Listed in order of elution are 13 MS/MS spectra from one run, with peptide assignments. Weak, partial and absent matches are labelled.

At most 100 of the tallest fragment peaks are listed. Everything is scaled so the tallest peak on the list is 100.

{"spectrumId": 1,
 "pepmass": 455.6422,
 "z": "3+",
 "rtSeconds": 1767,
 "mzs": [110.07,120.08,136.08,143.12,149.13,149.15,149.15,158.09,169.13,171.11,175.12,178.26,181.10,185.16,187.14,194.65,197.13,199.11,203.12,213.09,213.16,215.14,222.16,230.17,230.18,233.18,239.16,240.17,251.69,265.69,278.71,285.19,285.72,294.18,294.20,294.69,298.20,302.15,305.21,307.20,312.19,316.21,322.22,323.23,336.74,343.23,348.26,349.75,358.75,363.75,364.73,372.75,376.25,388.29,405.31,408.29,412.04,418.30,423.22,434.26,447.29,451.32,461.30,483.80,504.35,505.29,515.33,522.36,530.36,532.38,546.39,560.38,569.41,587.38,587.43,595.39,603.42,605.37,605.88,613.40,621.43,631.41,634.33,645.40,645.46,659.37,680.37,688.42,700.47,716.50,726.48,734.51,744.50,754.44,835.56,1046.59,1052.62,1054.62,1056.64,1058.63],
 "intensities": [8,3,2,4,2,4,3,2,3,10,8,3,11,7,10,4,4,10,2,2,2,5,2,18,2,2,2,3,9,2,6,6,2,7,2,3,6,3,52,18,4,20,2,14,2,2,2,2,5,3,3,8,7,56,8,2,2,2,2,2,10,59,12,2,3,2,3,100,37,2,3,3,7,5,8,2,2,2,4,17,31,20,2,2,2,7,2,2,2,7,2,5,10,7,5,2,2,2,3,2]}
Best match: K[TMTpro]PTLVAK[TMTpro]
Confidence in the match: likely, 75%
Lower-ranked matches: none
Measured neutral mass: 1363.905 Da
Marked peaks:
y_2 522.36
y_1 451.32
whole tag 305.21
b_2 530.36
y_3 621.43
b_3^2 316.21
b_3 631.41
b_3-H2O^2 307.20
b_3-H2O 613.40
int PT-H2O 181.10
int PT 199.11
int VA 171.11
int TL-CO 187.14
b_4 744.50
b_4^2 372.75
a_1 405.31
y_4-H2O 716.50
int PTL-H2O 294.18
int LV-CO 185.16
y_4 734.51
y_5 835.56
int TL 215.14
int PTL 312.19
int VA-CO 143.12
int TL-H2O 197.13
y_2-H2O 504.35
b_4-H2O^2 363.75
int LV 213.16
b_4-H2O 726.48
a_3 603.42
b_2^2 265.69

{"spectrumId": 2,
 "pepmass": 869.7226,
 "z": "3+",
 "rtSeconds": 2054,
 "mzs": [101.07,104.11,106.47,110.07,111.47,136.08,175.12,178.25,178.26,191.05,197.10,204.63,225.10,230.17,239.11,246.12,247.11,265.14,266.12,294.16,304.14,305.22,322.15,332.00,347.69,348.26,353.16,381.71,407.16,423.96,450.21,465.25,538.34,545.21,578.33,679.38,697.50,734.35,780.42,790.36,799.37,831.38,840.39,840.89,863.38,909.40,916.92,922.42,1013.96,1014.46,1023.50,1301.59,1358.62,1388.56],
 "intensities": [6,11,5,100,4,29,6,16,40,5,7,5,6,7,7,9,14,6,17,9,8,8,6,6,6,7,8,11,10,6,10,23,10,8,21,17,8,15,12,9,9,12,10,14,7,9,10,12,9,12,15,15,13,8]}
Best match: [TMTpro]-C[Carbamidomethyl]LTTNEYDGHTTYPSHQYD as its M+1 isotope
Confidence in the match: likely, 70%
Lower-ranked matches: none
Measured neutral mass: 2606.146 Da (M+1 peak)
Marked peaks:
imm. H 110.07
imm. Y 136.08
b_1 465.25
b_2 578.33
int HQ 266.12
b_3 679.38
b_8 1301.59
b_6 1023.50
b_12-H2O^2 M+1 840.89
b_9 1358.62
b_15-NH3^2 1014.46
b_13-NH3^2 922.42
b_4 780.42
b_12-H2O^2 840.39
y_3-H2O 407.16
int PSHQ 450.21
b_15-H2O^2 1013.96
whole tag 305.22
int PSH-H2O 304.14
int SHQ 353.16
precursor-H2O^3 863.38
int SH-CO 197.10
int HT 239.11
int PSH 322.15
imm. Q 101.07
int SH 225.10

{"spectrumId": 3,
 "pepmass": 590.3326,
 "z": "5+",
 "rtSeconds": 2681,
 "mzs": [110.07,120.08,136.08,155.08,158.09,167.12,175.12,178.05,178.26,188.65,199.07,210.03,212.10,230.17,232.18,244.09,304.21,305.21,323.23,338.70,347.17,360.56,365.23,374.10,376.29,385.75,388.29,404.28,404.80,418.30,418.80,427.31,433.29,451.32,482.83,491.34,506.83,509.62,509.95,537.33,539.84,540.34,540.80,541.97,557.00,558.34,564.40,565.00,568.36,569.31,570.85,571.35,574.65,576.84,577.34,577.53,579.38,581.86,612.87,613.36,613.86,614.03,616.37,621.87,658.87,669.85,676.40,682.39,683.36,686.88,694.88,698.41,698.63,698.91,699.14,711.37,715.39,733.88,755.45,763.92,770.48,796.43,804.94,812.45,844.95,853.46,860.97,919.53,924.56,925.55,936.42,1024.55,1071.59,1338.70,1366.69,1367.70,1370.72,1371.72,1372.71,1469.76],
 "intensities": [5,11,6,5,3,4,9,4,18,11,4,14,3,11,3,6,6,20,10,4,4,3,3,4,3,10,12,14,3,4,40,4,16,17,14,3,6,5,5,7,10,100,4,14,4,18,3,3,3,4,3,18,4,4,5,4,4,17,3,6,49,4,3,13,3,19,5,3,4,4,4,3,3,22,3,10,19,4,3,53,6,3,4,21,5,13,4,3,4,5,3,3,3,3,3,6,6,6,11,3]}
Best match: [TMTpro]-VK[TMTpro]QDM[Oxidation]PPPGGYGPIDYK[TMTpro]R as its M+1 isotope
Confidence in the match: confident, 99%
Lower-ranked matches: none
Share of listed intensity explained: 48%
Backbone bonds with an ion: 13 of 17
Source protein: NADH dehydrogenase [ubiquinone] 1 alpha subcomplex subunit 13 (Ndufa13, Q9ERS2)
Residues: 6-23
Measured neutral mass: 2946.627 Da (M+1 peak)
Marked peaks:
b_4^2 540.34
y_11^2 763.92
b_5^2 613.86
b_2^2 418.80
y_12^2 812.45
whole tag 305.21
y_10^2 715.39
b_3^2 482.83
y_12^3 541.97
b_1 404.28
y_3^2 385.75
y_1 175.12
int QD 244.09
y_2^2 304.21
imm. Y 136.08
y_3 770.48
int PG 155.08
y_11^3 M+1 509.95
int K[TMTpro]QD 676.40
y_11^3 509.62
y_7^2 M+1 577.34
y_7^2 576.84
y_9^2 686.88
y_13^2 860.97
int PGG 212.10
a_1 376.29
y_1-NH3 158.09

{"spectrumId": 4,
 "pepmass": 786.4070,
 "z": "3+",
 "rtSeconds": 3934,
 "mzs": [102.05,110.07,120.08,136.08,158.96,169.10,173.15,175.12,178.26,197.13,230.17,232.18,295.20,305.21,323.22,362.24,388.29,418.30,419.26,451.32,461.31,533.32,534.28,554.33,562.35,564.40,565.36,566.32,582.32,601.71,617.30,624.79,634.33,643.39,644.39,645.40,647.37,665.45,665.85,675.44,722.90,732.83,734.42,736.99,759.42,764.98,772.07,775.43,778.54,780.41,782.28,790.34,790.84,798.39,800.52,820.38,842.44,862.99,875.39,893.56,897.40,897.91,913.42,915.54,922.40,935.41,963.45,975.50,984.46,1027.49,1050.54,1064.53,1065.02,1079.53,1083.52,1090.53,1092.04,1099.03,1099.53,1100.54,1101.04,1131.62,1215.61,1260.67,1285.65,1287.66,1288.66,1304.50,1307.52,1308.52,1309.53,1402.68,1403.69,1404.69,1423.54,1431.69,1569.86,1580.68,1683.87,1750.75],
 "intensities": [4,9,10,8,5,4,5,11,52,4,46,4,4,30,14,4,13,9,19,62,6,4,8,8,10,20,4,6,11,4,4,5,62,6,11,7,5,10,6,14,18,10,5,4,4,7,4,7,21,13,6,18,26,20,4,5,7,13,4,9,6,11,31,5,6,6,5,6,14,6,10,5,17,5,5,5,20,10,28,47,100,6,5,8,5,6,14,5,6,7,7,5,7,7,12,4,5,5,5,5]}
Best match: [TMTpro]-NYTDDAIETDDLTIK[TMTpro] and a sodium ion in place of a proton (+21.982 Da), position not fixed by the fragments
Confidence in the match: probable, 90%
Lower-ranked matches: none
Source protein: Proteasome subunit alpha type-7 (Psma7, Q9Z2U0)
Residues: 175-189
Measured neutral mass: 2356.199 Da
Marked peaks:
y_1 451.32
b_5 913.42
whole tag 305.21
y_4 778.54
b_4 798.39
y_2 564.40
b_1 419.26
y_10^2 722.90
b_6 984.46
y_11^2 780.41
b_2 582.32
y_3 665.45
y_5 893.56
y_8 1260.67
imm. Y 136.08
a_2 554.33
y_7^2 566.32
y_7 1131.62
b_7-H2O 1079.53
imm. E 102.05

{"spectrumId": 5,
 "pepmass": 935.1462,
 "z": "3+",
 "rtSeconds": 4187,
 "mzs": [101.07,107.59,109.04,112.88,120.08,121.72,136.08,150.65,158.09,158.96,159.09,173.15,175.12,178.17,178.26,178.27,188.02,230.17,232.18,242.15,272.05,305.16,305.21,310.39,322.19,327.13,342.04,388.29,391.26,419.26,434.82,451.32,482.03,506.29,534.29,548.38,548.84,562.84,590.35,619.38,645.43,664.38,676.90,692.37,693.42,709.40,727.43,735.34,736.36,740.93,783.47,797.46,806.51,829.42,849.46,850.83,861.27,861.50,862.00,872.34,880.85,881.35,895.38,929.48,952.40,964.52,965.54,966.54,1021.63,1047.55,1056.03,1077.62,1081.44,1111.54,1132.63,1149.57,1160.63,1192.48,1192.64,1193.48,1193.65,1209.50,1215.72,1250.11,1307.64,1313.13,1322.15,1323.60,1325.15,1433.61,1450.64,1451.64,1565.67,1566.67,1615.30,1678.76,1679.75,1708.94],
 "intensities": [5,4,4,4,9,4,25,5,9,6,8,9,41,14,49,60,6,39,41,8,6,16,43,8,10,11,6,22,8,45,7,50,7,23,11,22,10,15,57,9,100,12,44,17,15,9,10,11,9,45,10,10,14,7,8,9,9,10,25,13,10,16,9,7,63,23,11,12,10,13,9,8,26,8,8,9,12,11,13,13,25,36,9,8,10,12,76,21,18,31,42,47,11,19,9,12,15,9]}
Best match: [TMTpro]-NSWK[TMTpro]IDQLQEGC[Carbamidomethyl]SYYFR as its M+1 isotope
Confidence in the match: confident, 99%
Lower-ranked matches: none
Share of listed intensity explained: 43%
Backbone bonds with an ion: 14 of 16
Measured neutral mass: 2802.417 Da (M+1 peak)
Marked peaks:
y_7 952.40
y_11 M+1 1451.64
b_7^2 740.93
b_1 419.26
b_6^2 676.90
whole tag 305.21
y_11 1450.64
y_1 175.12
y_9 1209.50
y_11-NH3 1433.61
y_8 1081.44
b_9^2 M+1 862.00
imm. Y 136.08
b_2 506.29
y_12 M+1 1566.67
b_3 692.37
y_2-NH3 305.16
y_13 M+1 1679.75
b_4^2 562.84
y_9-NH3 M+1 1193.48
a_3 664.38
y_13 1678.76
y_5 735.34
y_12 1565.67
y_9-NH3 1192.48
y_2 322.19
b_8^2 797.46
b_9^2 861.50
y_6 895.38
y_14^2 1056.03
y_1-NH3 158.09
b_5^2 619.38
imm. F 120.08
imm. W 159.09
a_1 391.26
imm. Q 101.07

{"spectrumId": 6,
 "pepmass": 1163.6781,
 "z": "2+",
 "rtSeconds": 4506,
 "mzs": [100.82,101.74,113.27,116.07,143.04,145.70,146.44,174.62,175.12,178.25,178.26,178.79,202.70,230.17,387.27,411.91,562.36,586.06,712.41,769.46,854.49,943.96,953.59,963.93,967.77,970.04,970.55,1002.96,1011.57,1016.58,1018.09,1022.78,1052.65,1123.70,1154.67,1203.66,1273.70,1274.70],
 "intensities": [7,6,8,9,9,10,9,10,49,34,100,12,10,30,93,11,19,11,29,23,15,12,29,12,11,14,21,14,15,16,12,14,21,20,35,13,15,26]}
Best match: [TMTpro]-SK[TMTpro]EVAWNLTSVDLVR as its M+1 isotope
Confidence in the match: confident, 99%
Lower-ranked matches: none
Share of listed intensity explained: 49%
Backbone bonds with an ion: 7 of 14
Measured neutral mass: 2325.342 Da (M+1 peak)
Marked peaks:
y_3 387.27
y_1 175.12
precursor-NH3^2 1154.67
b_3 953.59
b_7^2 712.41
y_11 M+1 1274.70
b_12^2 M+1 970.55
b_4 1052.65
b_5 1123.70
y_9 1016.58
b_10-NH3^2 854.49
y_11 1273.70
b_12^2 970.04
b_13-NH3^2 1018.09

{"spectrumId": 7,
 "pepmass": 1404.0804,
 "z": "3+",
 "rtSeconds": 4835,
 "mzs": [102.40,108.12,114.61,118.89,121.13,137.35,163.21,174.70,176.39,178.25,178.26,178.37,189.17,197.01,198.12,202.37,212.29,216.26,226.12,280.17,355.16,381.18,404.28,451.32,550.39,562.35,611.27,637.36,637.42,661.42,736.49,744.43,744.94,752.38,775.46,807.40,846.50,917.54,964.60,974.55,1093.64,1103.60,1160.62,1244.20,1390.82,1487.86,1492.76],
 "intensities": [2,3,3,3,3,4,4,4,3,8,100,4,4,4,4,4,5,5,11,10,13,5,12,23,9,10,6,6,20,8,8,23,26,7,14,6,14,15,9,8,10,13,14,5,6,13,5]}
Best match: [TMTpro]-VSAVNAAGEGPPGETEPVTVAEPQEPPTVELDVSVK[TMTpro] as its M+2 isotope
Confidence in the match: probable, 90%
Lower-ranked matches: none
Share of listed intensity explained: 59%
Backbone bonds with an ion: 17 of 35
Source protein: Titin (Ttn, A2ASS6)
Residues: 16865-16900
Measured neutral mass: 4209.219 Da (M+2 peak)
Marked peaks:
y_11^2 M+1 744.94
y_1 451.32
y_11^2 744.43
y_3 637.42
b_7 917.54
b_10 1160.62
b_6 846.50
b_5 775.46
b_9 1103.60
int EPQ 355.16
y_11 1487.86
b_1 404.28
int PQ 226.12
b_3 562.35
y_7 1093.64
y_6 964.60
y_2 550.39
y_4 736.49
b_8 974.55
b_4 661.42
int PPGETE 611.27
y_10 1390.82
int EGPP 381.18
int PQ-CO 198.12

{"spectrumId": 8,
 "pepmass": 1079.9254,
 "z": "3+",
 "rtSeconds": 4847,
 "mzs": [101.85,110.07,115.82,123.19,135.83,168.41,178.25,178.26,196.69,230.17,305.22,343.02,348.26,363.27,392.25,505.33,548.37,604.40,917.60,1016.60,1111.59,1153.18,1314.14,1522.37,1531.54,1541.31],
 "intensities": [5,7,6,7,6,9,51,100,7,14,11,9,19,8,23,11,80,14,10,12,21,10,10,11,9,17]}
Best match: [TMTpro]-SLVQNNC[Carbamidomethyl]LSRPNIFLC[Carbamidomethyl]PEIEPK[TMTpro] as its M+1 isotope
Confidence in the match: possible, 50%
Lower-ranked matches: none
Measured neutral mass: 3236.754 Da (M+1 peak)
Marked peaks:
y_2 548.37
b_1 392.25
b_3 604.40
y_6 1016.60
b_2 505.33
whole tag 305.22

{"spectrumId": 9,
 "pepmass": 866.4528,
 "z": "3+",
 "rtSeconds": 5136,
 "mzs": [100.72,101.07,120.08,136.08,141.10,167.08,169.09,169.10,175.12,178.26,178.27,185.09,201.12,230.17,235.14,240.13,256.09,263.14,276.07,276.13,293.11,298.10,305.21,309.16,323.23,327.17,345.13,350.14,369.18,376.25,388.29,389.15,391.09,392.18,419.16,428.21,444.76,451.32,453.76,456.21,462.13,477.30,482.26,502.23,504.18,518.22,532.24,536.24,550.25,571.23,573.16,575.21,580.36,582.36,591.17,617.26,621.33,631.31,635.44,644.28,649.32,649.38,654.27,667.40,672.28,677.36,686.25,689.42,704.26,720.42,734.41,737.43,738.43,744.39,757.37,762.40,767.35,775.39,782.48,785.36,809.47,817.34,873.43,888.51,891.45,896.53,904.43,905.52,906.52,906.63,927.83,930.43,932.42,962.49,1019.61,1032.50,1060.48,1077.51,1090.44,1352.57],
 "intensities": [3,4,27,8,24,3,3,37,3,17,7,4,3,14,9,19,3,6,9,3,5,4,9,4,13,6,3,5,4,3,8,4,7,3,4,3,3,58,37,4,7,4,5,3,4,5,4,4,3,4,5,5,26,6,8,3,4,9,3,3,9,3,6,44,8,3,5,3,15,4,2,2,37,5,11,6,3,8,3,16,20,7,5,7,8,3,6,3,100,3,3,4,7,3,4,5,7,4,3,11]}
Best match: VYEGSILEADC[Carbamidomethyl]DILIPAASEK[TMTpro]
Confidence in the match: confident, 99%
Lower-ranked matches: none
Share of listed intensity explained: 65%
Backbone bonds with an ion: 16 of 20
Source protein: Glutamate dehydrogenase 1, mitochondrial (Glud1, P26443)
Residues: 366-386
Measured neutral mass: 2596.337 Da
Marked peaks:
y_6 906.52
y_1 451.32
y_3 667.40
y_4 738.43
y_6^2 453.76
int PA 169.10
y_2 580.36
int PA-CO 141.10
y_5 809.47
int PAA 240.13
b_12 1352.57
b_6 649.32
int DC[Carbamidomethyl] 276.07
b_6-H2O 631.31
a_2 235.14
whole tag 305.21
imm. Y 136.08
b_8 891.45
int ADC[Carbamidomethyl]D 462.13
int DC[Carbamidomethyl]D 391.09
y_6-H2O 888.51
b_2 263.14
int PAAS 327.17
b_7 762.40
b_5-H2O 518.22
int YE 293.11
b_7-H2O 744.39
int YEG 350.14
b_8-H2O 873.43
y_4-H2O 720.42
y_7 1019.61
b_10 1077.51
int C[Carbamidomethyl]DI 389.15
a_6 621.33
int PAASE 456.21
int DC[Carbamidomethyl]DI 504.18
b_5 536.24
b_3 392.18
y_3-H2O 649.38
b_9 962.49
int C[Carbamidomethyl]DIL 502.23
y_6-H2O^2 444.76
int SI 201.12
a_7 734.41

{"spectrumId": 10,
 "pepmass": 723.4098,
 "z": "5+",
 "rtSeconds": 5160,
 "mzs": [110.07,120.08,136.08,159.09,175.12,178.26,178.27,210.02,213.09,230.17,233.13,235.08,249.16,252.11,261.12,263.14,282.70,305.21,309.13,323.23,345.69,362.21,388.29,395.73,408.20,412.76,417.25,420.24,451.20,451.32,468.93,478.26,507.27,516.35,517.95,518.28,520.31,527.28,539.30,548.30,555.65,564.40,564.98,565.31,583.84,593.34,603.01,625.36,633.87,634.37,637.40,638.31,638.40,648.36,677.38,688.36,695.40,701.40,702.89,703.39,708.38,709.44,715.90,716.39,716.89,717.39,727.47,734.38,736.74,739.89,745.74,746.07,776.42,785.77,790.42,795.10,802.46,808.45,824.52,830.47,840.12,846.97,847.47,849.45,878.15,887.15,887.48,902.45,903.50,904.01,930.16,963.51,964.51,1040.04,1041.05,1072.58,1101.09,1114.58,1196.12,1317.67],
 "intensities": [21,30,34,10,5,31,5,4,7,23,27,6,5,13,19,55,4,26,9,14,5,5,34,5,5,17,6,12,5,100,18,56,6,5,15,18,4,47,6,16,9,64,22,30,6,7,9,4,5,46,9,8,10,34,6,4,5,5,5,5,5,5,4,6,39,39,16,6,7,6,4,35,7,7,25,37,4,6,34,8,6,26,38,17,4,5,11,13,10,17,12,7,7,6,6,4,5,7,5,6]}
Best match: [TMTpro]-DQWTK[TMTpro]YEEDK[TMTpro]FYLEPYLK[TMTpro] as its M+1 isotope
Confidence in the match: probable, 90%
Lower-ranked matches: none
Share of listed intensity explained: 37%
Backbone bonds with an ion: 14 of 17
Source protein: Cytochrome b-c1 complex subunit 7 (Uqcrb, Q9D855)
Residues: 79-96
Measured neutral mass: 3612.013 Da (M+1 peak)
Marked peaks:
y_1 451.32
y_2 564.40
b_5^2 634.37
b_11^3 795.10
b_10^3 746.07
y_4 824.52
imm. Y 136.08
imm. F 120.08
whole tag 305.21
b_12^3 849.45
y_4^2 412.76
y_3 727.47
b_2 548.30
b_9^2 902.45
b_14^3 930.16
b_1 420.24
b_13^3 M+1 887.48
imm. W 159.09
b_3 734.38
int EDK[TMTpro] 677.38
int DK[TMTpro]F 695.40
b_13^3 887.15
b_6^2 715.90
y_2^2 282.70
a_2 520.31
b_5-H2O^2 625.36

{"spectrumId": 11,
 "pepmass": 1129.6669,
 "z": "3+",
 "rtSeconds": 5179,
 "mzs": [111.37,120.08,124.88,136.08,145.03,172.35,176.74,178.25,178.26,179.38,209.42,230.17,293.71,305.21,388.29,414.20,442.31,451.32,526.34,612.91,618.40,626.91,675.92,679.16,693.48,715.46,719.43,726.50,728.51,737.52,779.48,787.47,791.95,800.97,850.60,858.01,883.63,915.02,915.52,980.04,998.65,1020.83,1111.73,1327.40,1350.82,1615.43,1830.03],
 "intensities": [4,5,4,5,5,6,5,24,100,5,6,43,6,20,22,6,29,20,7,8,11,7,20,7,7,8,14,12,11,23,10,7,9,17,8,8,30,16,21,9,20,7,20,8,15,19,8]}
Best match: [TMTpro]-K[TMTpro]LGGSLADSYLDEGFLLDK[TMTpro]K[TMTpro] as its M+1 isotope
Confidence in the match: confident, 99%
Lower-ranked matches: none
Share of listed intensity explained: 48%
Backbone bonds with an ion: 13 of 19
Source protein: T-complex protein 1 subunit beta (Cct2, P80314)
Residues: 204-223
Measured neutral mass: 3385.979 Da (M+1 peak)
Marked peaks:
y_2 883.63
y_2^2 442.31
b_1 737.52
b_12^2 M+1 915.52
b_8^2 675.92
whole tag 305.21
y_1 451.32
y_4 1111.73
y_3 998.65
b_10^2 800.97
b_12^2 915.02
b_8 1350.82
b_9^2 719.43
b_7^2 618.40
y_8^2 779.48
b_10-H2O^2 791.95
b_2 850.60
y_5^2 612.91
b_5^2 526.34
imm. F 120.08
imm. Y 136.08

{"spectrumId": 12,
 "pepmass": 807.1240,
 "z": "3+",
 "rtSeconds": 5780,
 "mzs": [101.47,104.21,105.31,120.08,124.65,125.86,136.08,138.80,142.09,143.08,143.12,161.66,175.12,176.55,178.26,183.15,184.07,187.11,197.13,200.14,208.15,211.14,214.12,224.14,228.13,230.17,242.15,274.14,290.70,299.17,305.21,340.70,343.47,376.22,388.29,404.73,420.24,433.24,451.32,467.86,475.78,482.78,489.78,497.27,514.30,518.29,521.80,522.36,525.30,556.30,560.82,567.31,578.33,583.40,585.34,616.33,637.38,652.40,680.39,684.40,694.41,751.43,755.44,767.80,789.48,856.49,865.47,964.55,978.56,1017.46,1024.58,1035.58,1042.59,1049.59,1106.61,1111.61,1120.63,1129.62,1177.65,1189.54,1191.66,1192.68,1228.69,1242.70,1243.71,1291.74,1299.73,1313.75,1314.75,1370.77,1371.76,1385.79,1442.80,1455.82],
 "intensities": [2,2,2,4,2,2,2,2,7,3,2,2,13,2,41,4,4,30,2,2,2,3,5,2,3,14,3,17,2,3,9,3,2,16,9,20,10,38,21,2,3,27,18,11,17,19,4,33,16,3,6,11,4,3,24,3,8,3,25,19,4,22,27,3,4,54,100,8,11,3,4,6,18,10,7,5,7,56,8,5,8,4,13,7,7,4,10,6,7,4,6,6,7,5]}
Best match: [TMTpro]-LADFGVAGQLTDTM[Oxidation]AK[TMTpro]R as its M+1 isotope
Confidence in the match: unlikely, 30%
Lower-ranked matches: none
Measured neutral mass: 2418.350 Da (M+1 peak)
Marked peaks:
b_4 751.43
y_1 175.12
b_7 978.56
whole tag 305.21
b_8 1035.58
imm. F 120.08

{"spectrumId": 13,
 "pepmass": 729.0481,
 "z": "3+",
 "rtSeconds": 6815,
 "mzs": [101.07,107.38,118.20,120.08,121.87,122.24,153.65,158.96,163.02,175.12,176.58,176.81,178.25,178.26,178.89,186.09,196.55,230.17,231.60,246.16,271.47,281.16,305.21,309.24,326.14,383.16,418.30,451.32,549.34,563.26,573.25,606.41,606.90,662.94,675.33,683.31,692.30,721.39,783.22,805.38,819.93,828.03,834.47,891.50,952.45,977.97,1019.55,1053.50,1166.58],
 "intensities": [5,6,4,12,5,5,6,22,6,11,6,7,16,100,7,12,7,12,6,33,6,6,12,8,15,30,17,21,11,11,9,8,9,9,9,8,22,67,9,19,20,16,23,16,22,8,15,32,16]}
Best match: [TMTpro]-LMGDLGQLTFLEW[Oxidation]DAR
Confidence in the match: likely, 75%
Lower-ranked matches: none
Measured neutral mass: 2184.122 Da
Marked peaks:
b_4 721.39
y_2 246.16
y_8 1053.50
b_5 834.47
y_7 952.45
y_5 692.30
y_6 805.38
b_1 418.30
b_6 891.50
y_9 1166.58
b_7 1019.55
whole tag 305.21
imm. F 120.08
int GQ 186.09
y_1 175.12
b_2 549.34
y_4 563.26
imm. Q 101.07

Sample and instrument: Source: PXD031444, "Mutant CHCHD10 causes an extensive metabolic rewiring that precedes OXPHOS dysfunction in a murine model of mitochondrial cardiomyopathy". Taxon: Mus musculus. The protease used was trypsin. Spectra were recorded on Orbitrap Fusion Lumos using HCD fragmentation.